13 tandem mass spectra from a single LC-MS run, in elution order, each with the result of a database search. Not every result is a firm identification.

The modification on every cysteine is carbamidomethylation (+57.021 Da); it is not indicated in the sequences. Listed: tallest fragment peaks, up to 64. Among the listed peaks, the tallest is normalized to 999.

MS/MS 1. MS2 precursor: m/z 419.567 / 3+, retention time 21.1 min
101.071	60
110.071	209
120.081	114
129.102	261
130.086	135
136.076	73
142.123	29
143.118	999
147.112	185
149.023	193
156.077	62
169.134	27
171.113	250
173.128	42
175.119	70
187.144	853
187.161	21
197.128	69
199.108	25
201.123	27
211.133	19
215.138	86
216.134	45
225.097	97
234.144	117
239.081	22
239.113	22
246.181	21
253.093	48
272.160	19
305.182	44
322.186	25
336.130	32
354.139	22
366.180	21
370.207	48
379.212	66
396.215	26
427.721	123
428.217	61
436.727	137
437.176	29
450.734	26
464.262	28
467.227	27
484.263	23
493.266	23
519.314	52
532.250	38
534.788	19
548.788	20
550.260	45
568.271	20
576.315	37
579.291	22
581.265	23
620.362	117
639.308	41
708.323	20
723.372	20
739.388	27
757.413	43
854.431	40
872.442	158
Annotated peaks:
y1: 147.112
y2: 246.181
y8: 757.413
y8^2: 379.212
y9: 872.442
y9^2: 436.727
y10^2: 493.266
b2: 215.138
b3: 272.160
y1-H2O: 129.102
y1-NH3: 130.086
y8-H2O^2: 370.207
y9-H2O: 854.431
y9-H2O^2: 427.721
y9-NH3^2: 428.217
y10-H2O^2: 484.263
b2-H2O: 197.128
a2: 187.144
Proposed peptide: LTGLDGATAPNVK
Confidence in the match: leaning
Competing matches: none found

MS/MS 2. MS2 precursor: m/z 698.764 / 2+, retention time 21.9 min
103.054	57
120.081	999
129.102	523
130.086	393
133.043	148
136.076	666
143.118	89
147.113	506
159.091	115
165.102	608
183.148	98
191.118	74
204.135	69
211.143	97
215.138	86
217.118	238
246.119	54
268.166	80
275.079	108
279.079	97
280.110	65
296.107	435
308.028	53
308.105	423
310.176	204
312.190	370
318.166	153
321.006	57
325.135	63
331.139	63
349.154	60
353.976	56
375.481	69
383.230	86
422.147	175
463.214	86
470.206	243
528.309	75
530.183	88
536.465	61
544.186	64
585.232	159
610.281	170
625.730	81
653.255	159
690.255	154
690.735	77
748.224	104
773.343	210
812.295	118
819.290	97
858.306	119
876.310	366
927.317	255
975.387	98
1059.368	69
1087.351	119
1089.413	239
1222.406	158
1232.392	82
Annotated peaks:
y1: 147.113
y2: 310.176
y3: 470.206
y4: 585.232
y6: 819.290
y7: 876.310
y8: 975.387
y9: 1089.413
b2: 308.105
b3: 422.147
b7: 812.295
b8: 927.317
b9: 1087.351
y1-H2O: 129.102
y1-NH3: 130.086
y7-H2O: 858.306
b10-H2O: 1232.392
a2: 280.110
precursor-NH3^2: 690.255
int. CN: 275.079
Imm-F: 120.081
Imm-C(cam): 133.043
Imm-Y: 136.076
Proposed peptide: FCNVGPDDCYK with a sodium ion in place of a proton (+21.982 Da); the site is not settled
Confidence in the match: fairly confident
Competing matches: none found

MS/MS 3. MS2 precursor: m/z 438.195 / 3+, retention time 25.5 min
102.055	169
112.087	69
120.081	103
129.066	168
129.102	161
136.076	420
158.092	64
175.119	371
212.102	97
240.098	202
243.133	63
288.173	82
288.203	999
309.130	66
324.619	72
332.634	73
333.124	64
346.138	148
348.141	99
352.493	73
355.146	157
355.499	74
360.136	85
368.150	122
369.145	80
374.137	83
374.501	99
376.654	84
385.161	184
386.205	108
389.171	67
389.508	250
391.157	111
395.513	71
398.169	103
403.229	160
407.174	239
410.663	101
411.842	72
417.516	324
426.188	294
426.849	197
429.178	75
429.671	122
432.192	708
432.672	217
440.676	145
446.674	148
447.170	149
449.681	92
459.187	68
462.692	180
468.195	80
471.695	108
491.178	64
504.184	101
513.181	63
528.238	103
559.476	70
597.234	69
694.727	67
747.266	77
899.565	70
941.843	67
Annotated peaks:
y1: 175.119
y2: 288.203
y3: 403.229
y7^2: 407.174
y8^2: 471.695
y9^2: 528.238
y9^3: 352.493
y1-NH3: 158.092
y3-NH3: 386.205
y7-H2O^2: 398.169
y8-H2O^2: 462.692
b2-H2O: 240.098
a1: 102.055
precursor-H2O^3: 432.192
Imm-R-NH3: 112.087
Proposed peptide: EQLEATAEDLR and a calcium ion in place of two protons (+37.947 Da), position not fixed by the fragments
Confidence in the match: fairly confident
Competing matches: none found

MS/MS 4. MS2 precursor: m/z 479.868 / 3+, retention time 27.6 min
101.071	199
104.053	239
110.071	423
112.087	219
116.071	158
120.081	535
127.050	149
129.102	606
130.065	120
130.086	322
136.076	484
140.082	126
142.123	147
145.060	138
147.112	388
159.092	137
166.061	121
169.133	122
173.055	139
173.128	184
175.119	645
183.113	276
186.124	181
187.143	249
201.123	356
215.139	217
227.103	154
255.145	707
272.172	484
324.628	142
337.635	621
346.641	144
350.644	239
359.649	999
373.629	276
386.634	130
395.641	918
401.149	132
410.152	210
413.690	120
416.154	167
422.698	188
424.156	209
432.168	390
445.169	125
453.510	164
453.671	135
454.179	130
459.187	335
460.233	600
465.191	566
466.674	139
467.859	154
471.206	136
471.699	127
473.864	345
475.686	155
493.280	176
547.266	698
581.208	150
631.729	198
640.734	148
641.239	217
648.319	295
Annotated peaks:
y1: 175.119
y2: 272.172
y4: 460.233
y5: 547.266
y6: 648.319
y7^2: 401.149
y8^2: 466.674
b2: 215.139
y2-NH3: 255.145
a2: 187.143
precursor-H2O^3: 473.864
Imm-Q: 101.071
Imm-M: 104.053
Imm-R-NH3: 112.087
Imm-Y: 136.076
Proposed peptide: LTQYMDTSGMPR with a potassium ion in place of a proton (+37.956 Da) (unlocalised)
Confidence in the match: fairly confident
Competing matches: none found

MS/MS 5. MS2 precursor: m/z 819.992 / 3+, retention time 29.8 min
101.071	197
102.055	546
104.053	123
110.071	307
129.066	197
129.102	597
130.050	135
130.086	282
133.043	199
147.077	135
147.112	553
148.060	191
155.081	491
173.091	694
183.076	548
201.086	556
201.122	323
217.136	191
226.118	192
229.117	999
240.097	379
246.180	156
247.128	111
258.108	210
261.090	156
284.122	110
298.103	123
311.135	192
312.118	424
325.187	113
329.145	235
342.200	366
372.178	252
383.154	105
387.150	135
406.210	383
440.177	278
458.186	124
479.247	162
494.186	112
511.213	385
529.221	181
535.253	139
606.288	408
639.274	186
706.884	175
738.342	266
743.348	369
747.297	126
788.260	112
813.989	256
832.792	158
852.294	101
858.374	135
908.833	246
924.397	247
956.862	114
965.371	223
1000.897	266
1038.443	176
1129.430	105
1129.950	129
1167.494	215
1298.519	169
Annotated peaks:
y1: 147.112
y2: 246.180
y3: 406.210
y4: 535.253
y5: 606.288
y6: 743.348
y6^2: 372.178
y7: 858.374
y12^2: 788.260
y13^2: 852.294
y14^2: 908.833
y15^2: 965.371
y16^2: 1000.897
b2: 201.086
b4: 458.186
b5: 529.221
y1-H2O: 129.102
y1-NH3: 130.086
y15-NH3^2: 956.862
b2-H2O: 183.076
b3-H2O: 312.118
b4-H2O: 440.177
b5-H2O: 511.213
a1: 102.055
a2: 173.091
precursor-H2O^3: 813.989
int. EQ-H2O: 240.097
int. EQ: 258.108
int. ME: 261.090
int. AEQ-H2O: 311.135
int. AEQ: 329.145
Imm-Q: 101.071
Imm-M: 104.053
Imm-H: 110.071
Imm-C(cam): 133.043
Proposed peptide: EAEQALLQCCDMEDHAECVK and a sodium ion in place of a proton (+21.982 Da), position not fixed by the fragments
Confidence in the match: fairly confident
Competing matches: none found

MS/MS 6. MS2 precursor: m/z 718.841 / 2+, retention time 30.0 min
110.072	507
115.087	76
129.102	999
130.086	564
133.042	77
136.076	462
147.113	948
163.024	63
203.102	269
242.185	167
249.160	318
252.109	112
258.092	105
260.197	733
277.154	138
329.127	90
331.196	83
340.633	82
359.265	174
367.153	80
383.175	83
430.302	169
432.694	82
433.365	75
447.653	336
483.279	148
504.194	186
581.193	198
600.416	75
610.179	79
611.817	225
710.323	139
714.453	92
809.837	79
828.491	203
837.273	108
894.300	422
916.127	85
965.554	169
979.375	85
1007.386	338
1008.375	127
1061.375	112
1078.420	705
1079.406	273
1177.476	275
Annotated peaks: no assignments
Proposed peptide: unidentified

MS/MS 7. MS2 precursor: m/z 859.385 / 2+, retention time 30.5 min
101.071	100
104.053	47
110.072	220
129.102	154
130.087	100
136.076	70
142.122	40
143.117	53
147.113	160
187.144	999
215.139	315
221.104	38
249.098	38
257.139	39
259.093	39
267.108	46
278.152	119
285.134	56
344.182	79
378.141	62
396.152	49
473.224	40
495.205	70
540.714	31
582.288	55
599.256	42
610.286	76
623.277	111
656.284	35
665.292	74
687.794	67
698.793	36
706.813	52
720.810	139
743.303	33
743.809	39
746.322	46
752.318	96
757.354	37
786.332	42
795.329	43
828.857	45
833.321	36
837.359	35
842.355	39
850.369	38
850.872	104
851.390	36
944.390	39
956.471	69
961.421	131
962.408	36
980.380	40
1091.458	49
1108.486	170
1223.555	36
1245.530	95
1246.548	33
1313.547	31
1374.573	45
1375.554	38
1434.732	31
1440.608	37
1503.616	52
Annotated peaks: no assignments
Proposed peptide: unassigned

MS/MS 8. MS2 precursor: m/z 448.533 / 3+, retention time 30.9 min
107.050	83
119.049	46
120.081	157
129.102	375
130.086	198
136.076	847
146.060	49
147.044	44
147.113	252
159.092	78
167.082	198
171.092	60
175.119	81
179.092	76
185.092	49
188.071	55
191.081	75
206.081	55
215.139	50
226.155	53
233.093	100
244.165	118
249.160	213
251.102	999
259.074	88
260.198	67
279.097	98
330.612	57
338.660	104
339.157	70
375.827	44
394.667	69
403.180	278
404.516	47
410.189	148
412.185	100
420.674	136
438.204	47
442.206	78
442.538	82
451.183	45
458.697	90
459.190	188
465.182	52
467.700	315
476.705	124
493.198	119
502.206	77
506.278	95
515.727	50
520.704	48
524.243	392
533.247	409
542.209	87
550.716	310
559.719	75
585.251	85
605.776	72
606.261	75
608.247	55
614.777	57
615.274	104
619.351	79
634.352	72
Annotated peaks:
y1: 147.113
y2: 244.165
y7^2: 412.185
y8^2: 476.705
y9^2: 533.247
y10^2: 614.777
y10^3: 410.189
b2: 279.097
y1-H2O: 129.102
y1-NH3: 130.086
y3-NH3^2: 171.092
y7-H2O^2: 403.180
y8-H2O^2: 467.700
y9-H2O^2: 524.243
y10-H2O^2: 605.776
y10-NH3^2: 606.261
a2: 251.102
Imm-Y: 136.076
Proposed peptide: DYIEELQGNPK, carrying a potassium ion in place of a proton (+37.956 Da) at an undetermined site
Confidence in the match: fairly confident
Competing matches: none found

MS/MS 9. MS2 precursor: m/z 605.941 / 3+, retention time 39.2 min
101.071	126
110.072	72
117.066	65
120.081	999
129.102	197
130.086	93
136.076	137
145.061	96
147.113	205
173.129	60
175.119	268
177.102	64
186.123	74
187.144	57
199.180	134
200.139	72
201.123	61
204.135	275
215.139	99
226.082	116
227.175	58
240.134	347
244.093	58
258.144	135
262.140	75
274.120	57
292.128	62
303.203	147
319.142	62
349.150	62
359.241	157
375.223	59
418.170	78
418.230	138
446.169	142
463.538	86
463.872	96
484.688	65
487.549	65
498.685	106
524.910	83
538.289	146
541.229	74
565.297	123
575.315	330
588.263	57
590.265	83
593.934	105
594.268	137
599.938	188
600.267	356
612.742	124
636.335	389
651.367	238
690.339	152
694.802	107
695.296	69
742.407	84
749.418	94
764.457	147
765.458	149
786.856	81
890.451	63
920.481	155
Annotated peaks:
y1: 175.119
y3: 359.241
y5: 575.315
y6: 690.339
y8: 890.451
y12^2: 694.802
y14^2: 786.856
y14^3: 524.910
b2: 244.093
b2-H2O: 226.082
a1: 101.071
precursor-H2O^3: 599.938
precursor-NH3^3: 600.267
Imm-Y: 136.076
Proposed peptide: QDLAPYAESLDSEALR + a calcium ion in place of two protons (+37.947 Da) (site open)
Confidence in the match: tentative
Competing matches: none found

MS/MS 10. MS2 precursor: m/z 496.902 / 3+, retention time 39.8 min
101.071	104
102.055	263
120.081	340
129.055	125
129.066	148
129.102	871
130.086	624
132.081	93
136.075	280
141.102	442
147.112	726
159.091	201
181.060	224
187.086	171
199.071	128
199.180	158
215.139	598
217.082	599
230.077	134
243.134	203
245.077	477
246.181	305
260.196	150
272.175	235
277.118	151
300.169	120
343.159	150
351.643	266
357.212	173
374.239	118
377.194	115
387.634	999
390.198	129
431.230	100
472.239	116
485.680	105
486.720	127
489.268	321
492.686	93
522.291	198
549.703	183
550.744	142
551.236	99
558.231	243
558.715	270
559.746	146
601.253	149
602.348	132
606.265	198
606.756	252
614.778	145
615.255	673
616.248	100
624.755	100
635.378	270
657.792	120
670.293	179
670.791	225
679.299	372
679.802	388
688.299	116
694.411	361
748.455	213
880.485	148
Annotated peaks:
y1: 147.112
y2: 260.196
y3: 374.239
y4: 489.268
y5: 602.348
y9^2: 559.746
y11^2: 688.299
b2: 243.134
y1-H2O: 129.102
y1-NH3: 130.086
y3-NH3: 357.212
y4-NH3: 472.239
y9-H2O^2: 550.744
y9-NH3^2: 551.236
y10-H2O^2: 614.778
y11-H2O^2: 679.299
y11-NH3^2: 679.802
a2: 215.139
int. IDN: 343.159
Imm-Q: 101.071
Imm-E: 102.055
Imm-Y: 136.075
Proposed peptide: LEQSYDLIDNLK + a calcium ion in place of two protons (+37.947 Da) (site open)
Confidence in the match: fairly confident
Competing matches: none found

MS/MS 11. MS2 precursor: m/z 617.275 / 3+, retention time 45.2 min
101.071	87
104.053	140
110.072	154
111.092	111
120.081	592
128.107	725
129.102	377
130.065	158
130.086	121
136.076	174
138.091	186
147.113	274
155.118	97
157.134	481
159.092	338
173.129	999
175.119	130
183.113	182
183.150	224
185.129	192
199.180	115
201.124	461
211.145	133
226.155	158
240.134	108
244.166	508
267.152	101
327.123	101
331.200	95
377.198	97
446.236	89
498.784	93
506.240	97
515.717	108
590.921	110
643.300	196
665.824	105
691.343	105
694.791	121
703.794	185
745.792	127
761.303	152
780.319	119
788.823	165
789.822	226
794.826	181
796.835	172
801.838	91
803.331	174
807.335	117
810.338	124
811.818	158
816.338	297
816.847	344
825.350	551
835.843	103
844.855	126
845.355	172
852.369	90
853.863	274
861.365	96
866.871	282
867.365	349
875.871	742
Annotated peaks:
y1: 147.113
y2: 244.166
y3: 331.200
y6: 691.343
y12^2: 703.794
y13^2: 796.835
y14^2: 825.350
y15^2: 875.871
b2: 201.124
y1-H2O: 129.102
y1-NH3: 130.086
y2-H2O: 226.155
y12-H2O^2: 694.791
y14-H2O^2: 816.338
y14-NH3^2: 816.847
y15-H2O^2: 866.871
y15-NH3^2: 867.365
b2-H2O: 183.113
b3-H2O: 240.134
a2: 173.129
Imm-Y: 136.076
Imm-W: 159.092
Proposed peptide: VTGWGNLYETWSSSPK with a potassium ion in place of a proton (+37.956 Da) (unlocalised)
Confidence in the match: fairly confident
Competing matches: none found

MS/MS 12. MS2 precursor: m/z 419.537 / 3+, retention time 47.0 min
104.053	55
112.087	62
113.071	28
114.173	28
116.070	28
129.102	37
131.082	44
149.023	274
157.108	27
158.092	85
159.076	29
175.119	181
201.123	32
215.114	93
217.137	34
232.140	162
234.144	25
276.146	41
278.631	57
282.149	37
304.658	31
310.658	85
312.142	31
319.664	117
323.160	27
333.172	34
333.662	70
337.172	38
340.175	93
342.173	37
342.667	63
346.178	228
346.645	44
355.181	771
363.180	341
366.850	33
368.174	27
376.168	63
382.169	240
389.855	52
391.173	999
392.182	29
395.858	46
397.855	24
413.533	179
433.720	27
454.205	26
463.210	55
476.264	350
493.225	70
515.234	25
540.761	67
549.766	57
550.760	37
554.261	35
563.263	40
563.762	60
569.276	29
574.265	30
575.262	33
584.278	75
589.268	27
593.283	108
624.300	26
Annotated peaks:
y1: 175.119
y2: 232.140
y3: 363.180
y4: 476.264
y9^2: 493.225
y10^2: 549.766
y10^3: 366.850
y11^2: 593.283
y11^3: 395.858
b2: 159.076
y1-H2O: 157.108
y1-NH3: 158.092
y2-NH3: 215.114
y7-H2O^2: 391.173
y10-H2O^2: 540.761
y11-H2O^2: 584.278
a2: 131.082
precursor-H2O^3: 413.533
int. SL: 201.123
Imm-M: 104.053
Imm-R-NH3: 112.087
Proposed peptide: ASLSVLGDLMGR, carrying a calcium ion in place of two protons (+37.947 Da) at an undetermined site
Confidence in the match: fairly confident
Competing matches: none found

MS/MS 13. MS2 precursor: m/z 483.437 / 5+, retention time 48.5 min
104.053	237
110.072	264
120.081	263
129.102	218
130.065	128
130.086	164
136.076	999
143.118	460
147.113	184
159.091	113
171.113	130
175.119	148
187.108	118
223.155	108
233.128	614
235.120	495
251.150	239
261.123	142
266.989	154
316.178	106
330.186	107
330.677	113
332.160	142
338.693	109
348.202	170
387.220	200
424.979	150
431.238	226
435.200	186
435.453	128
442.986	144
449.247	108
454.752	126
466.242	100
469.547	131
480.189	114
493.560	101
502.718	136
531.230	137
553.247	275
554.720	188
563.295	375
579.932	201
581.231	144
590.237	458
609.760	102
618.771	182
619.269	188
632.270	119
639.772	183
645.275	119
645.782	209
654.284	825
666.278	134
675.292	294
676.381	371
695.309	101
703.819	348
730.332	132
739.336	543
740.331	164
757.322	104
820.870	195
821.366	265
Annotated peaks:
y1: 147.113
y9^2: 502.718
y10^2: 553.247
y11^2: 618.771
y12^2: 654.284
y13^2: 703.819
y14^2: 739.336
y15^2: 820.870
b3: 348.202
b6: 676.381
b6^2: 338.693
b7^2: 387.220
y1-H2O: 129.102
y1-NH3: 130.086
y6-NH3: 666.278
y11-H2O^2: 609.760
y12-H2O^2: 645.275
y12-NH3^2: 645.782
y13-NH3^2: 695.309
y14-H2O^2: 730.332
b3-H2O: 330.186
int. AV-CO: 143.118
int. AV: 171.113
int. HL-CO: 223.155
int. PY-CO: 233.128
int. PH: 235.120
int. HL: 251.150
int. PY: 261.123
int. PYA: 332.160
int. PHLT: 449.247
int. HLTN: 466.242
int. PHLTN: 563.295
Imm-M: 104.053
Imm-H: 110.072
Imm-Y: 136.076
y11^2 isotope: 619.269
y15^2 isotope: 821.366
Proposed peptide: LPHLTNPYAVAMTSYALANAEK with a potassium ion in place of a proton (+37.956 Da) (unlocalised)
Confidence in the match: tentative
Competing matches: none found

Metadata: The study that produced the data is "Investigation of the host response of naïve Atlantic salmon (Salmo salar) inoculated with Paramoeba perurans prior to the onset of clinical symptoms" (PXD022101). The sample analysed here came from Salmo salar. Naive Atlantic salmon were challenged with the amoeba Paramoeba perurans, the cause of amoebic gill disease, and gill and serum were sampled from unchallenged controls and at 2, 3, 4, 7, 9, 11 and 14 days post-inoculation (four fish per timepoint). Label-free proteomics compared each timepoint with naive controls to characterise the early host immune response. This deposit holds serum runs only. Serum diluted in Tris/SDS buffer, reduced with DTT, FASP clean-up, iodoacetamide alkylation, trypsin digestion, C18 StageTip desalting; 60 min C18 nanoLC gradient, Q Exactive data-dependent top-12 HCD, label-free. Sample details: material: blood serum. Enzyme: trypsin. The instrument in this experiment was Q Exactive; ions were fragmented by HCD.